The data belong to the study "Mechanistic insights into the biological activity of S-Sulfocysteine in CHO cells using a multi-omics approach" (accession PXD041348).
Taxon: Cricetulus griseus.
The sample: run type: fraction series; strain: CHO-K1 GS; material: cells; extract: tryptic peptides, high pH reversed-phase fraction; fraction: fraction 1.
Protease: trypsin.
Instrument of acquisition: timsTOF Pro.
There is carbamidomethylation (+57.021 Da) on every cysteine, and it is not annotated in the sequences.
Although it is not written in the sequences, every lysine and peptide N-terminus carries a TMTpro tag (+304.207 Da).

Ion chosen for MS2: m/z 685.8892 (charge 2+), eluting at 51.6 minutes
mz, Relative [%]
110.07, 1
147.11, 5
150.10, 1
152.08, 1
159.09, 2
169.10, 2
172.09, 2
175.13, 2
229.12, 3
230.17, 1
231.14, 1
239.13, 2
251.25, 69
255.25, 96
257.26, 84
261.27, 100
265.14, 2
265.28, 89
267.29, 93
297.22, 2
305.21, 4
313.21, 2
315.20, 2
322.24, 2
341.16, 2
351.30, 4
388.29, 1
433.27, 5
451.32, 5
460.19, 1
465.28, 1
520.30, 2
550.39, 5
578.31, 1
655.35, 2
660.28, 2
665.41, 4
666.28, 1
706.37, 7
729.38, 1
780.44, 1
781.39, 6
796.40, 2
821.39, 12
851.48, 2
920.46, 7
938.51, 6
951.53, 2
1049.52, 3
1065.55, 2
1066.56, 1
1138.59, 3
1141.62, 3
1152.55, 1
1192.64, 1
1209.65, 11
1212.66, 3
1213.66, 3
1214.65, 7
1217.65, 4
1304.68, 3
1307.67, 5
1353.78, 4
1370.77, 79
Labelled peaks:
whole tag 305.21
b1 433.27
y1 451.32
b2 520.30
y2 550.39
y3 665.41
b4 706.37
y4 780.44
b5 821.39
y5 851.48
b6 920.46
y6 938.51
precursor 1370.77
Possible identities:
1) QSADDVK | strong
Elemental formula: C46[13C]14H101N11[15N]4O20
Calculated monoisotopic mass: 1369.7698 Da
Bonds covered: 6 of 6
Measured neutral mass: 1369.764 Da